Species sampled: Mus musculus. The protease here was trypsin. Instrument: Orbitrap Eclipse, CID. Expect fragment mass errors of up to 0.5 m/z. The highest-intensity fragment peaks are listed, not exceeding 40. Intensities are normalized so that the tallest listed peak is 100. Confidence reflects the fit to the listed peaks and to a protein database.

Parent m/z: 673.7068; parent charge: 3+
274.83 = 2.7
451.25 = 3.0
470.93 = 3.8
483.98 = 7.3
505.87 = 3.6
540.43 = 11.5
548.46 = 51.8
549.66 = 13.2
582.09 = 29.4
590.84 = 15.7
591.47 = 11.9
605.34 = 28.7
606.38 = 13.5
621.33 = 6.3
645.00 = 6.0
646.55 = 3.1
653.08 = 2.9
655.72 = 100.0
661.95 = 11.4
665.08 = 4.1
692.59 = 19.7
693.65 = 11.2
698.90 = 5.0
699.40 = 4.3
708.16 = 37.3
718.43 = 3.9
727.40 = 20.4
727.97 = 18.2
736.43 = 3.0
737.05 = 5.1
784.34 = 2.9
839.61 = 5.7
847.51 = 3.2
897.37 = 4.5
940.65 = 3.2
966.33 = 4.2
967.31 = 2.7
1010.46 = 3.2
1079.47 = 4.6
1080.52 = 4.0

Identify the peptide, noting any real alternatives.
(tmtpro)-SLSADGMLTFSGPK(tmtpro)
Certainty: very strong, 99%

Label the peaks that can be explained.
274.83 = y2++ | 451.25 = y1 | 470.93 = y6++ | 483.98 = b7++ | 540.43 = b8++ | 548.46 = y2 | 582.09 = b9-H2O++ | 590.84 = b9++ | 605.34 = y3 | 606.38 = y3 M+1 | 621.33 = y9++ | 655.72 = b10-H2O++ | 692.59 = y4 | 693.65 = y4 M+1 | 698.90 = b11-H2O++ | 708.16 = b11++ | 727.40 = b12-H2O++ | 736.43 = b12++ | 839.61 = y5 | 940.65 = y6 | 966.33 = b7 | 967.31 = b7 M+1 | 1079.47 = b8

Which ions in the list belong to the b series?
b7, b8, b9, b11 and b12.